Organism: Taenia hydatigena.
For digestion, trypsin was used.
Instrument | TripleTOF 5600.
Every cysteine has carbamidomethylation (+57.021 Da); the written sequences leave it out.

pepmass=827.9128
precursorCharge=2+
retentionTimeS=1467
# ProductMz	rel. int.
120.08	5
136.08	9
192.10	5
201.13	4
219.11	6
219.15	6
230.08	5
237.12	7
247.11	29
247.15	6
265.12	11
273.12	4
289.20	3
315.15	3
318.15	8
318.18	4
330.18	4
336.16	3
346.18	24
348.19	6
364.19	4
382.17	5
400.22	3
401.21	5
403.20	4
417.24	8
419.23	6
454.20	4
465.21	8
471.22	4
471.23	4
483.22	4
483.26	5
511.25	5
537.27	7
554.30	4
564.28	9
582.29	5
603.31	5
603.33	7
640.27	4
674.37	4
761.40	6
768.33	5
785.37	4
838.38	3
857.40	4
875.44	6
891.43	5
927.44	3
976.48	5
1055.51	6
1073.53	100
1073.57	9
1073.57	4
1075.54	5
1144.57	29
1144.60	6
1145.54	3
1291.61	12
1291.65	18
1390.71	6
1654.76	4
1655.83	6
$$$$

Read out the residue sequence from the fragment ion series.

Precursor neutral mass is 1653.811 Da (m/z 827.9128, charge state 2+).

With water plus a proton (19.018) as the starting point, the y ladder from the C-terminus reads:
y? 417.24: +398.22 = unidentified residues
y? 603.33: +186.09 = W
y? 674.37: +71.04 = A
y? 761.40: +87.03 = S
y? 875.44: +114.04 = N
y? 976.48: +101.04 = T
y? 1073.53: +97.05 = P
y? 1144.57: +71.04 = A
y? 1291.65: +147.08 = F
y? 1390.71: +99.06 = V
MH+ minus the last y ion: 264.11 = possibly T + Y (order not shown)

Stepping through the b ions from the N-terminus, beginning from a proton (1.007):
b2 265.12: +264.11 = possibly T + Y (order not shown)
b3 364.19: +99.07 = V
b4 511.25: +147.06 = F
b5 582.29: +71.04 = A

These singly charged ions give only part of the sequence: <gap 264.11>VFAPTNSAW<gap 398.22>.

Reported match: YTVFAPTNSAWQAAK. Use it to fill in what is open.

264.11: YT, 264.111 by calculation
398.22: QAAK, 398.228 by calculation
Peptide mass: 1653.815 Da (calculated).

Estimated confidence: almost certain
Peak labels: 120.08 is imm. F, 136.08 is imm. Y, 219.11 is int. FA, 219.15 is int. VF-CO, 237.12 is a2, 247.11 is b2-H2O, 247.15 is int. VF, 265.12 is b2, 318.18 is int. VFA, 330.18 is int. TVF-H2O, 346.18 is b3-H2O, 348.19 is int. TVF, 364.19 is b3, 400.22 is y4-NH3, 417.24 is y4, 419.23 is int. TVFA, 471.22 is int. PTNSA, 483.26 is a4, 511.25 is b4, 537.27 is y10++, 564.28 is b5-H2O, 582.29 is b5, 603.33 is y5, 674.37 is y6, 761.40 is y7, 875.44 is y8, 976.48 is y9, 1055.51 is y10-H2O, 1073.53 is y10, 1144.57 is y11, 1291.65 is y12, 1390.71 is y13